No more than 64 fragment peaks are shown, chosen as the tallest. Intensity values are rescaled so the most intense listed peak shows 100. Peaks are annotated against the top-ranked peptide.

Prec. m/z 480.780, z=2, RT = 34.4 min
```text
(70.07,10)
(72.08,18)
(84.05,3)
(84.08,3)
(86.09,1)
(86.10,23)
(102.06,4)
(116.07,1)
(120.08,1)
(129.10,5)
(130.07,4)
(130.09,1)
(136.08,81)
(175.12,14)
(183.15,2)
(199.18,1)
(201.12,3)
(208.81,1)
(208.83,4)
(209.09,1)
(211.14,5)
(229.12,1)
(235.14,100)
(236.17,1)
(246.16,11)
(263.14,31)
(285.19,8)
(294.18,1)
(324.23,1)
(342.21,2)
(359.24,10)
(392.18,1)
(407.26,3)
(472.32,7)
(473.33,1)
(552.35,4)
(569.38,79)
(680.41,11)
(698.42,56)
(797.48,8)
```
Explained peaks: {"y1": 175.12, "y2": 246.16, "y3": 359.24, "y4": 472.32, "y5": 569.38, "y5++": 285.19, "y6": 698.42, "y7": 797.48, "b2": 263.14, "b3": 392.18, "y3-NH3": 342.21, "y5-NH3": 552.35, "y6-H2O": 680.41, "a2": 235.14, "int PL-CO": 183.15, "int PL": 211.14, "int PLL": 324.23, "Imm-P": 70.07, "Imm-V": 72.08, "Imm-E-H2O": 84.05, "Imm-L/I": 86.10, "Imm-E": 102.06, "Imm-Y": 136.08}
Peptide: YVEPLLAR
Confidence: 0.99
Alternatives: none
PTMs: none
Elemental formula: C45H73N11O12
Explained intensity: 93%
Backbone bonds with an ion: 7 of 7
Order taken from the database: none

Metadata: Derived from Burkholderia sp. H5.7(2011). Enzyme: trypsin. For these measurements the instrument was Q Exactive.